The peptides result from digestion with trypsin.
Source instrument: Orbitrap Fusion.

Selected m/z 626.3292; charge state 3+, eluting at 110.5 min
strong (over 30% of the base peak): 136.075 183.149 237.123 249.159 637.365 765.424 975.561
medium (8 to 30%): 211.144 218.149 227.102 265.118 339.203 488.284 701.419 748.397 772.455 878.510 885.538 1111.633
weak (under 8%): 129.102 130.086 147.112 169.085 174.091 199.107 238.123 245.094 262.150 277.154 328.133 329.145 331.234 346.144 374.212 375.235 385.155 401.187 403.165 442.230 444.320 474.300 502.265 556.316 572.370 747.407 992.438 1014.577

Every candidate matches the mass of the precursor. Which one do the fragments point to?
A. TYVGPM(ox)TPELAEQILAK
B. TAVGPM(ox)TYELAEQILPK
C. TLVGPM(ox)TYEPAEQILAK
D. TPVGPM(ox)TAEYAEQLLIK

A, namely TYVGPM(ox)TPELAEQILAK. Number of matched b and y ions: 13 for A, 1 for B, 7 for C and 2 for D.

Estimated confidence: almost certain, 99%
Ion assignments: 147.112 [y1]; 218.149 [y2]; 331.234 [y3]; 444.320 [y4]; 572.370 [y5]; 701.419 [y6]; 772.455 [y7]; 885.538 [y8]; 1014.577 [y9]; 1111.633 [y10]; 556.316 [y10^2]; 265.118 [b2]; 992.438 [b9]; 129.102 [y1-H2O]; 130.086 [y1-NH3]; 748.397 [y14-H2O^2]; 237.123 [a2]; 328.133 [int. PM(ox)T-H2O]; 329.145 [int. AEQ]; 346.144 [int. PM(ox)T]; 401.187 [int. VGPM(ox)]; 403.165 [int. GPM(ox)T]; 442.230 [int. LAEQ]; 136.075 [Y immonium]